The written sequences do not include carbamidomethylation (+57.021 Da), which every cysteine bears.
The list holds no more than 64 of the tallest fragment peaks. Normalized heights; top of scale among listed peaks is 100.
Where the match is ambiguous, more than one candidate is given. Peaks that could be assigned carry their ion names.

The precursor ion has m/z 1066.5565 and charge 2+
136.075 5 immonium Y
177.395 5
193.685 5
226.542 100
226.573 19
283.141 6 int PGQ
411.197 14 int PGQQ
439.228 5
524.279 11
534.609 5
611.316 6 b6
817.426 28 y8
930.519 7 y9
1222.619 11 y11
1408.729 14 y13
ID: VTPGQQISVYELPSMGLQGK
Match confidence: 90%
PTMs: none
Formula: C94H154N24O30S
Monoisotopic mass: 2131.0983 Da
Precursor error: +0.0 ppm
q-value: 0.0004
Observed mass: 2131.098 Da
Order not fixed by the main ion series: V1-Q6, S8-V9, Y10-E11, P13-K20

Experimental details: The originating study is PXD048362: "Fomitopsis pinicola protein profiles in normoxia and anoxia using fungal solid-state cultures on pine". Sample species: Fomitopsis pinicola. Digestion was done with trypsin. The experiment used Orbitrap Exploris 480 as its mass spectrometer.